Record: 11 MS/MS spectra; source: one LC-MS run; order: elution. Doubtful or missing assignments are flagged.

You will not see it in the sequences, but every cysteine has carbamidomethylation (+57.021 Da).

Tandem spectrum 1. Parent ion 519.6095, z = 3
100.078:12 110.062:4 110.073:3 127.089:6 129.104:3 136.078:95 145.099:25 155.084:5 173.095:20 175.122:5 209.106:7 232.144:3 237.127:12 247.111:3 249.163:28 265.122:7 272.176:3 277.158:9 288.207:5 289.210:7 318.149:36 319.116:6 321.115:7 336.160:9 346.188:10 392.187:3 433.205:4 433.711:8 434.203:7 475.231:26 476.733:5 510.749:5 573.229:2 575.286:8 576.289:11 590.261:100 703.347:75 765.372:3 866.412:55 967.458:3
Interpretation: no peptide assigned

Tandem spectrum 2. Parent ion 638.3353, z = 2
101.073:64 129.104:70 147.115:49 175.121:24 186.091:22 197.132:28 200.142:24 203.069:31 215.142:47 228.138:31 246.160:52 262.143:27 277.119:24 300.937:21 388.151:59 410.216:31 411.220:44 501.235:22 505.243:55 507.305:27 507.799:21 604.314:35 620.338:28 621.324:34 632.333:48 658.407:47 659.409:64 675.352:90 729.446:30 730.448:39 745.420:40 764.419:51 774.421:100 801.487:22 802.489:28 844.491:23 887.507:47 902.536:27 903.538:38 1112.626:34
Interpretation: ASSGEVIN[+0.9840]AIADK, very likely
Identified fragments: 147.115 = y1, 262.143 = y2, 632.333 = y6, 745.420 = y7, 844.491 = y8, 129.104 = y1-18
Probably co-isolated: DSGQIVAVGSDAR (2+, m/z 637.82): 175.121 = y1, 203.069 = b2, 246.160 = y2, 388.151 = b4, 501.235 = b5, 505.243 = y5, 604.314 = y6, 675.352 = y7, 774.421 = y8, 887.507 = y9

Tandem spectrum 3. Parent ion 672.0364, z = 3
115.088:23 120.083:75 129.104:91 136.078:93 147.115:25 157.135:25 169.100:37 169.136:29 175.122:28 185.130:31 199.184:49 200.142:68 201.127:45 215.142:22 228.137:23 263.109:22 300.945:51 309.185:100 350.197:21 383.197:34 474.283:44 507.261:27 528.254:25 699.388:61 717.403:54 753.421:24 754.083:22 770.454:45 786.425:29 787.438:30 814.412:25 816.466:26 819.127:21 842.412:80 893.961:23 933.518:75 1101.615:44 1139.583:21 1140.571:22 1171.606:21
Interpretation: KLTEQGIYPAVD[-18.0106]PLASSSR, long shot
Identified fragments: 175.122 = y1, 507.261 = y5, 717.403 = y7, 814.412 = y8, 770.454 = b7, 933.518 = b8, 1101.615 = b10, 699.388 = y7-18, 350.197 = y7-18^2, 753.421 = b7-17, 136.078 = imm Y

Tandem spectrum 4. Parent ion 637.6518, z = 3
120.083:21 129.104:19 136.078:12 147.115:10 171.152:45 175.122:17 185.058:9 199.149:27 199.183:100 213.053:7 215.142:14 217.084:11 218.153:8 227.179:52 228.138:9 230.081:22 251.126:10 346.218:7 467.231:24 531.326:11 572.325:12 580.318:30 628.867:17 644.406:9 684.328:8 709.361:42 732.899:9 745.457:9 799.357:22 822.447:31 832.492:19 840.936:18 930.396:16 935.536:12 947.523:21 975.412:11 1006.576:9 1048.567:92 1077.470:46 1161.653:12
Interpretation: DNSENTDKALLEIYER isolated at M+1, near certain
Identified fragments: 175.122 = y1, 467.231 = y3, 580.318 = y4, 709.361 = y5, 822.447 = y6, 935.536 = y7, 1006.576 = y8, 732.899 = y12^2, 840.936 = y14^2, 230.081 = b2, 975.412 = b9, 213.053 = b2-17, 136.078 = imm Y

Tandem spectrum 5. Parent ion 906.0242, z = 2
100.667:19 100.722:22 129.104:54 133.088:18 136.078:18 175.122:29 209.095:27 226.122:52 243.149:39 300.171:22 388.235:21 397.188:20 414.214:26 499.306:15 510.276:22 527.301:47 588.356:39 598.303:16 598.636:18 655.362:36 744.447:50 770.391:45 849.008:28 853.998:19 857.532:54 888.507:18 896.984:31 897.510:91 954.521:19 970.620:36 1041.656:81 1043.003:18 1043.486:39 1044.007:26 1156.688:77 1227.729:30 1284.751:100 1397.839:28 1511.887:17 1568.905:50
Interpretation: NKGNLGAN[+0.9840]AILGVSIAAAR, near certain
Identified fragments: 175.122 = y1, 388.235 = y4, 588.356 = y6, 744.447 = y8, 857.532 = y9, 970.620 = y10, 1041.656 = y11, 1156.688 = y12, 1227.729 = y13, 1284.751 = y14, 1397.839 = y15, 1511.887 = y16, 1568.905 = y17, 849.008 = y18^2, 243.149 = b2, 300.171 = b3, 414.214 = b4, 527.301 = b5, 655.362 = b7, 770.391 = b8, 954.521 = b10, 226.122 = b2-17, 397.188 = b4-17, 510.276 = b5-17, 499.306 = a5, 897.510 = precursor-17^2

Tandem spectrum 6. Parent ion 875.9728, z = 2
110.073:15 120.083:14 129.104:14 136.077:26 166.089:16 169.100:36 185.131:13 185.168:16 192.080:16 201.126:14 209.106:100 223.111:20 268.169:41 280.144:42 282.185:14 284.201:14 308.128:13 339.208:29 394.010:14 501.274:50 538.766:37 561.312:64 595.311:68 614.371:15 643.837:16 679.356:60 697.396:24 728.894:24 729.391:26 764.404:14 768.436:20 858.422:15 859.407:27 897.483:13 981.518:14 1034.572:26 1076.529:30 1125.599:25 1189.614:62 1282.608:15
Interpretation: VLGENIDLEAPVPADAK, very likely
Identified fragments: 501.274 = y5, 697.396 = y7, 768.436 = y8, 897.483 = y9, 1125.599 = y11, 129.104 = y1-18, 201.126 = y2-17, 185.168 = a2

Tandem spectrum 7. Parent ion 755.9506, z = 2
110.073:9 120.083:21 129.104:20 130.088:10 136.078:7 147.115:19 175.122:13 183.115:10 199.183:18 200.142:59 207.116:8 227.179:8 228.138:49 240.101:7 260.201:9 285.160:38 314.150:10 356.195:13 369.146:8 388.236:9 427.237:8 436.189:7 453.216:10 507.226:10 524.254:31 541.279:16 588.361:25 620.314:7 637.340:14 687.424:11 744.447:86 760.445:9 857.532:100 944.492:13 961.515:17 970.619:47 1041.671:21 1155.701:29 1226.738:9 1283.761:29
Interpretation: NLGANAILGVSIAAAR, near certain
Identified fragments: 175.122 = y1, 388.236 = y4, 588.361 = y6, 687.424 = y7, 744.447 = y8, 857.532 = y9, 970.619 = y10, 1155.701 = y12, 1226.738 = y13, 1283.761 = y14, 228.138 = b2, 285.160 = b3, 356.195 = b4, 541.279 = b6, 453.216 = b5-17, 524.254 = b6-17, 637.340 = b7-17, 200.142 = a2, 199.183 = internal IL-28, 227.179 = internal IL, 314.150 = internal GANA

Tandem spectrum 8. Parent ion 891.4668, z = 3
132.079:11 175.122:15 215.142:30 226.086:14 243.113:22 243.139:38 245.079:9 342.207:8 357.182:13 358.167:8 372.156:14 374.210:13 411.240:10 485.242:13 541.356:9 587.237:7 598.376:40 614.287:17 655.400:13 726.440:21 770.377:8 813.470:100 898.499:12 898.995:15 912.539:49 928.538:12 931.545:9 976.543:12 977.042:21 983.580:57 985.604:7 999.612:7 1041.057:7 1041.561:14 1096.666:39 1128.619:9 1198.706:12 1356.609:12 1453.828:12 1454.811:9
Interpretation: IENQEGVDN[+0.9840]IDEILKISDGLMVAR, toss-up or IENQEGVDNIDEILKISDGLMVAR isolated at M+1, long shot
The extra dalton could be deamidation or an isotope peak.
Identified fragments (top candidate): 175.122 = y1, 243.139 = b2, 357.182 = b3, 485.242 = b4, 614.287 = b5, 770.377 = b7, 215.142 = a2

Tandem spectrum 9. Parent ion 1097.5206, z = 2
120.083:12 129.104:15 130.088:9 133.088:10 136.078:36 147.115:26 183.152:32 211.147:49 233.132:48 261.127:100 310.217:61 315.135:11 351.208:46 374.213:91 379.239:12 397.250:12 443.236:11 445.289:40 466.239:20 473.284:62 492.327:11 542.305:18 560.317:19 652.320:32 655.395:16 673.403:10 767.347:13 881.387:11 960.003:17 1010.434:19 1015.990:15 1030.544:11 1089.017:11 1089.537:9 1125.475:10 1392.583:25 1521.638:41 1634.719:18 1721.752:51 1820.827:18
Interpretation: YPIVSIED[-18.0106]GLDENDWDGFK, likely or YPIVSIEDGLD[-18.0106]ENDWDGFK, long shot
The site of the modification is ambiguous.
Identified fragments (top candidate): 147.115 = y1, 351.208 = y3, 466.239 = y4, 652.320 = y5, 767.347 = y6, 881.387 = y7, 1010.434 = y8, 1125.475 = y9, 1392.583 = y12, 1521.638 = y13, 1634.719 = y14, 1721.752 = y15, 1820.827 = y16, 1015.990 = y18^2, 261.127 = b2, 374.213 = b3, 473.284 = b4, 560.317 = b5, 673.403 = b6, 129.104 = y1-18, 130.088 = y1-17, 542.305 = b5-18, 655.395 = b6-18, 233.132 = a2, 445.289 = a4, 183.152 = internal PI-28, 211.147 = internal PI, 310.217 = internal PIV, 397.250 = internal PIVS, 120.083 = imm F, 136.078 = imm Y

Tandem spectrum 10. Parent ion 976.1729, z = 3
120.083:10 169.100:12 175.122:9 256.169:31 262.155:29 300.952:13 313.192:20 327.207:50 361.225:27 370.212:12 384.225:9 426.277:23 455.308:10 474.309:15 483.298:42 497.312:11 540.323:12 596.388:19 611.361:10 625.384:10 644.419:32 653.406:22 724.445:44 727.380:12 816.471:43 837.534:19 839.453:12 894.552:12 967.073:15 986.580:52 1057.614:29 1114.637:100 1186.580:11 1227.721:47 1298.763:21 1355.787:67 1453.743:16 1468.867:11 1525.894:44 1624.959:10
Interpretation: no peptide assigned

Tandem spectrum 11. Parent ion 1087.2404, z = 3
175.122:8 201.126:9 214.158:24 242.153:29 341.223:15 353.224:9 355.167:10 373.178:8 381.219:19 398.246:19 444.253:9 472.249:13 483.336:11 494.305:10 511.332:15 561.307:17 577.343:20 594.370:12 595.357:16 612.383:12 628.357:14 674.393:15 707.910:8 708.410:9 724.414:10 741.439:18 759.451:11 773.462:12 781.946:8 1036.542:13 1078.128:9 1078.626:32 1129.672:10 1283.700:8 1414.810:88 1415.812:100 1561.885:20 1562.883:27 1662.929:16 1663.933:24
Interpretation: DLSGVSSTQISLPFITAGSN[+0.9840]GPM[+15.9949]HLEITLTR, toss-up
Identified fragments: 175.122 = y1, 1283.700 = y11, 1036.542 = y19^2, 373.178 = b4, 472.249 = b5, 355.167 = b4-18, 201.126 = a2, 444.253 = a5

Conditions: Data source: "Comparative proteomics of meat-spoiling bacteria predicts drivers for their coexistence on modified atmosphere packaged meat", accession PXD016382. Sample conditions: material: bacterial cells; medium: meat simulation medium; time: exponential growth phase. Protease for the digest: trypsin. Run on Q Exactive HF-X, fragmented with HCD.